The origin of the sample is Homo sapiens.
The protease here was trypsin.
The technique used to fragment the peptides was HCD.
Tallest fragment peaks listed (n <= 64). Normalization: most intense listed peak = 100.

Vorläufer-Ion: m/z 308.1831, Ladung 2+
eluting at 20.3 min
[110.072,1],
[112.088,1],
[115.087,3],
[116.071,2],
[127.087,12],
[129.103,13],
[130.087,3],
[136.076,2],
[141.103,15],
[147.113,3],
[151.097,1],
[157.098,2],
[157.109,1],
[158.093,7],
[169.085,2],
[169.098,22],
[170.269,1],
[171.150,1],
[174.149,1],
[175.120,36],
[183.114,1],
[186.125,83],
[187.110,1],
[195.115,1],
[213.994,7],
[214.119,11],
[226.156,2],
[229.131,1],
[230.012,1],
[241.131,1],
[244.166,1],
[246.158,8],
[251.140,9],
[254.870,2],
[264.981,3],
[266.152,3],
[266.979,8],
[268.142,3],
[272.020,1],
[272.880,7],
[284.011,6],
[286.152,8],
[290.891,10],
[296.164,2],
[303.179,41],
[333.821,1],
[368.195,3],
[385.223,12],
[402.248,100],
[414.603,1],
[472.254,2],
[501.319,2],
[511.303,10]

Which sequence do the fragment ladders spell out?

Precursor m/z = 308.1831, charge = 2+, neutral mass = 614.352 Da.

y ladder, starting at 19.018 for water plus a proton, read from the C-terminus:
y1 175.120: +156.102 = R
y2 246.158: +71.038 = A
y3 303.179: +57.021 = G
y4 402.248: +99.069 = V
y5 501.319: +99.071 = V
The whole peptide (MH+) lies 114.04 above the last y ion, matching N

The matched peptide reads NVVGAR and has a calculated mass of 614.350 Da.

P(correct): 0.99
Labelled peaks: {"112.088": "imm. R-NH3", "129.103": "internal VG-CO", "157.098": "internal VG", "157.109": "y1-H2O", "158.093": "y1-NH3", "175.120": "y1", "186.125": "a2", "214.119": "b2", "229.131": "y2-NH3", "246.158": "y2", "286.152": "y3-NH3", "296.164": "b3-NH3", "303.179": "y3", "385.223": "y4-NH3", "402.248": "y4", "501.319": "y5"}